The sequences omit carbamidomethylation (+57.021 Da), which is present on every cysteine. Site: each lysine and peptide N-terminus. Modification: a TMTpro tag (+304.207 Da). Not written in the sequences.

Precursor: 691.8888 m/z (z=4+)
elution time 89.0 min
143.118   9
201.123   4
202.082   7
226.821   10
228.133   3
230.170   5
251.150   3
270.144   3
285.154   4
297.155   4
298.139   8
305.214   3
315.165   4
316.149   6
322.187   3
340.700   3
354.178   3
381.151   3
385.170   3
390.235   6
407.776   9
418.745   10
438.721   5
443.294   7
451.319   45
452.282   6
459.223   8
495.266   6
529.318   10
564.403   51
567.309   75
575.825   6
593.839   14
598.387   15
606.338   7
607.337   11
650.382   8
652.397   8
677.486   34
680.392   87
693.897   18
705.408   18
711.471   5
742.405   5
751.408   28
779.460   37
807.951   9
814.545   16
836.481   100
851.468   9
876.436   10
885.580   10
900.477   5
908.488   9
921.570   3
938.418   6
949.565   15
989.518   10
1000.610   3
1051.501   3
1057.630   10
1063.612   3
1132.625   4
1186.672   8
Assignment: FDIVGINSLDSIEGDAHLLK
ID confidence: 0.99
Mods: only the fixed ones
Elemental formula: C112[13C]14H204N26[15N]4O38
Theoretical neutral mass: 2763.5304 Da
Explained intensity: 80%
Cleavages seen: 19 of 19
From protein: Glyceraldehyde-3-phosphate dehydrogenase (gapdh, Q6MP20)
Species: Bdellovibrio bacteriovorus
Assigned peaks: 201.123 -> internal SL, 202.082 -> internal NS, 228.133 -> internal IN, 251.150 -> internal HL, 285.154 -> internal GIN, 297.155 -> internal INS-H2O, 298.139 -> internal SLD-H2O, 305.214 -> intact tag, 315.165 -> internal INS, 316.149 -> internal SLD, 322.187 -> internal AHL, 381.151 -> internal GDAH, 407.776 -> y4++, 443.294 -> y5++, 451.319 -> y1, 452.282 -> b1, 529.318 -> y7++, 564.403 -> y2, 567.309 -> b2, 593.839 -> y8++, 650.382 -> y9++, 652.397 -> a3, 677.486 -> y3, 680.392 -> b3, 693.897 -> y10++, 742.405 -> y11-H2O++, 751.408 -> y11++, 779.460 -> b4, 807.951 -> y12++, 814.545 -> y4, 836.481 -> b5, 851.468 -> y13++, 885.580 -> y5, 908.488 -> y14++, 921.570 -> a6, 949.565 -> b6, 1000.610 -> y6, 1057.630 -> y7, 1063.612 -> b7, 1132.625 -> b8-H2O, 1186.672 -> y8

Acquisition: The biological material was derived from Bdellovibrio bacteriovorus HD100. Sample conditions: strain: HD100 and K-12 MG1655; material: cell pellet; genotype: wild type; medium: Ca/HEPES buffer. Enzymatic digestion was performed using trypsin. The instrument used was Orbitrap Fusion Lumos.